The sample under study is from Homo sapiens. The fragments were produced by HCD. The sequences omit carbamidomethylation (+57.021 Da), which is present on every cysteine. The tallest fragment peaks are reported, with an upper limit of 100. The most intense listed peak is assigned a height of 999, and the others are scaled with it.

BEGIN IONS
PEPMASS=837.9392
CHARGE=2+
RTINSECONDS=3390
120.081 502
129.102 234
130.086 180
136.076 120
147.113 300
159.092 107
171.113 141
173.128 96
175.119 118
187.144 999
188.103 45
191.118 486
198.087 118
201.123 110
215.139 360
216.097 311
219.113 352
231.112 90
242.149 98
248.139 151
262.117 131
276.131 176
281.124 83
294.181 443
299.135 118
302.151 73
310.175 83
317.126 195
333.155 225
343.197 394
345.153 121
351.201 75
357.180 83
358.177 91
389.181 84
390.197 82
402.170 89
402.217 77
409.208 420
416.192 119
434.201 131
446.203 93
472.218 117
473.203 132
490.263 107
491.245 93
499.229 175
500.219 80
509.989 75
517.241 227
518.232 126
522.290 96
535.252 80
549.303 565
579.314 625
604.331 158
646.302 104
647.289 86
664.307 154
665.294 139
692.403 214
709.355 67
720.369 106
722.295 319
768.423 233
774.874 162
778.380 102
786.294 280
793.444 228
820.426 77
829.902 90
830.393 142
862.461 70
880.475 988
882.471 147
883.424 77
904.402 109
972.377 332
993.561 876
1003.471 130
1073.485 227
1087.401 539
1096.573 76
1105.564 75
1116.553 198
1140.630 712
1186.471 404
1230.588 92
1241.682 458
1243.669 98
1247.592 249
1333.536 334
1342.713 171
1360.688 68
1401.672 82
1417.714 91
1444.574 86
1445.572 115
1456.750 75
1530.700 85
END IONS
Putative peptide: AFNTTFISTIGIDFK
Match probability: 99%
Error: -1.6 ppm
Explained intensity: 54%
Backbone bonds with an ion: 13 of 14
Order not fixed by the main ion series: A1-F2
Explained peaks:
mz,ion
120.081,imm F
129.102,y1-H2O+
130.086,y1-NH3+
147.113,y1+
171.113,int IG
173.128,int IS-CO
187.144,int TI-CO
188.103,int NT-CO
191.118,a2+
198.087,int NT-H2O
201.123,int IS
215.139,int TI
216.097,int NT
219.113,b2+
262.117,int FN
294.181,y2+
333.155,b3+
409.208,y3+
416.192,b4-H2O+
434.201,b4+
517.241,b5-H2O+
522.290,y4+
535.252,b5+
579.314,y5+
664.307,b6-H2O+
665.294,b6-NH3+
692.403,y6+
720.369,y13-NH3++
778.380,b7-NH3+
793.444,y7+
862.461,y8-H2O+
880.475,y8+
993.561,y9+
1096.573,b10+
1140.630,y10+
1241.682,y11+
1342.713,y12+